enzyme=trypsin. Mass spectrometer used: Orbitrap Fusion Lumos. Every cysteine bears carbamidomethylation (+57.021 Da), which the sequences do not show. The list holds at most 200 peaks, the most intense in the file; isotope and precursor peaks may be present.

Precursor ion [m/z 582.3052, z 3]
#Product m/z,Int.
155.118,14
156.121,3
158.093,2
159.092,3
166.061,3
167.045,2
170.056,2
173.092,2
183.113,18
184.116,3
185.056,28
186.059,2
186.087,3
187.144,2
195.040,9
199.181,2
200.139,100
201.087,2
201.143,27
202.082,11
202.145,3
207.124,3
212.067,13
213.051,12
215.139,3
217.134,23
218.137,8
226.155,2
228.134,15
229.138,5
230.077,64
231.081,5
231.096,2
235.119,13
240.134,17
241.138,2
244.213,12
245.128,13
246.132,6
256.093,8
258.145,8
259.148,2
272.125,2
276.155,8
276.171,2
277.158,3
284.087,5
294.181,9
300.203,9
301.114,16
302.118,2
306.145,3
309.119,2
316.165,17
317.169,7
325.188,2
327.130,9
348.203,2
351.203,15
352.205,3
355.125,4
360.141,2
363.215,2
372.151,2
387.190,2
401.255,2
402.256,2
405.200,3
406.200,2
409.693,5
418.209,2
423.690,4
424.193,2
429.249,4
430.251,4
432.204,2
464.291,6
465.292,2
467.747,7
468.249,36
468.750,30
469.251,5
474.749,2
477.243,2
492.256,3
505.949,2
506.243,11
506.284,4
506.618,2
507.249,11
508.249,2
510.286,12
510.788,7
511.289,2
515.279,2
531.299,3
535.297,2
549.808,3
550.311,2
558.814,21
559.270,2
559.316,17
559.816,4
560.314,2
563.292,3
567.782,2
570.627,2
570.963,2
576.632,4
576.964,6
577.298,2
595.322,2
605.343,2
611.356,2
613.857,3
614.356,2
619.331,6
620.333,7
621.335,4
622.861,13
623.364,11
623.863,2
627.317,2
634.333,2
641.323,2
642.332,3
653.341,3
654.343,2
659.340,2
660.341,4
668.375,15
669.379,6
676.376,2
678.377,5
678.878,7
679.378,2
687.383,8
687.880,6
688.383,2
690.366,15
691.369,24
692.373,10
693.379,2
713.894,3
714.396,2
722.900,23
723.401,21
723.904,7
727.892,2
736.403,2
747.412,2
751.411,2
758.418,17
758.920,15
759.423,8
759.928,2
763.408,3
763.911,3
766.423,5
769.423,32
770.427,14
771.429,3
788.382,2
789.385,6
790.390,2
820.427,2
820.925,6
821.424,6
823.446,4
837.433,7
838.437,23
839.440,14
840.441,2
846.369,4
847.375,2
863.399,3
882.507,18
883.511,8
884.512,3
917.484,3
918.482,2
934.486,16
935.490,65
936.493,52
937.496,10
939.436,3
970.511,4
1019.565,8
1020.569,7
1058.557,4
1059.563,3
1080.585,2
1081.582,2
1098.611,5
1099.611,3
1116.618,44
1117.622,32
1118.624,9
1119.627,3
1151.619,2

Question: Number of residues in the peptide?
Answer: The peptide is 16 residues long.

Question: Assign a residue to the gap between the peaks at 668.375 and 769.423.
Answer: The residue mass of threonine (T) is 101.048, which matches the gap of 101.048.

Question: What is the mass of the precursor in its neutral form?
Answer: That works out to 1743.894 Da: (m/z − 1.00728) × 3.

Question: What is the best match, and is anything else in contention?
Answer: DNAAEKPHLTGFLGFK, near certain

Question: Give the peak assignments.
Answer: 294.181 is y2, 351.203 is y3, 464.291 is y4, 611.356 is y5, 668.375 is y6, 769.423 is y7, 882.507 is y8, 1019.565 is y9, 510.286 is y9²⁺, 1116.618 is y10, 558.814 is y10²⁺, 622.861 is y11²⁺, 687.383 is y12²⁺, 722.900 is y13²⁺, 758.418 is y14²⁺, 505.949 is y14³⁺, 230.077 is b2, 301.114 is b3, 372.151 is b4, 863.399 is b8, 432.204 is b8²⁺, 567.782 is b11²⁺, 276.171 is y2-H2O, 751.411 is y7-H2O, 1098.611 is y10-H2O, 549.808 is y10-H2O²⁺, 613.857 is y11-H2O²⁺, 678.377 is y12-H2O²⁺, 713.894 is y13-H2O²⁺, 212.067 is b2-H2O, 213.051 is b2-NH3, 284.087 is b3-NH3, 355.125 is b4-NH3, 306.145 is b6-H2O²⁺, 846.369 is b8-NH3, 423.690 is b8-NH3²⁺, 559.270 is b11-NH3²⁺, 202.082 is a2, 576.632 is precursor-NH3³⁺, 272.125 is int. AAE, 348.203 is int. PHL, 363.215 is int. KPH, 492.256 is int. EKPH, 653.341 is int. PHLTGF, 231.081 is b2 iso1, 302.118 is b3 iso1, 352.205 is y3 iso1, 424.193 is b8-NH3²⁺ iso1, 465.292 is y4 iso1, 506.284 is y14³⁺ iso1, 506.618 is y14³⁺ iso2, 510.788 is y9²⁺ iso1, 511.289 is y9²⁺ iso2, 550.311 is y10-H2O²⁺ iso1, 559.316 is y10²⁺ iso1, 559.816 is y10²⁺ iso2, 560.314 is y10²⁺ iso3, 576.964 is precursor-NH3³⁺ iso1, 577.298 is precursor-NH3³⁺ iso2, 614.356 is y11-H2O²⁺ iso1, 623.364 is y11²⁺ iso1, 623.863 is y11²⁺ iso2, 654.343 is int. PHLTGF iso1, 669.379 is y6 iso1, 678.878 is y12-H2O²⁺ iso1, 679.378 is y12-H2O²⁺ iso2, 687.880 is y12²⁺ iso1, 688.383 is y12²⁺ iso2, 714.396 is y13-H2O²⁺ iso1, 723.401 is y13²⁺ iso1, 723.904 is y13²⁺ iso2, 758.920 is y14²⁺ iso1, 759.423 is y14²⁺ iso2, 759.928 is y14²⁺ iso3, 770.427 is y7 iso1, 771.429 is y7 iso2, 847.375 is b8-NH3 iso1, 883.511 is y8 iso1, 884.512 is y8 iso2, 1020.569 is y9 iso1, 1099.611 is y10-H2O iso1, 1117.622 is y10 iso1, 1118.624 is y10 iso2, 1119.627 is y10 iso3
Further peaks fit a co-eluting peptide: NLPFAITEEK, 2+, precursor 581.31. Ions: 228.134 is b2, 276.155 is y2, 325.188 is b3, 405.200 is y3, 506.243 is y4, 619.331 is y5, 690.366 is y6, 837.433 is y7, 934.486 is y8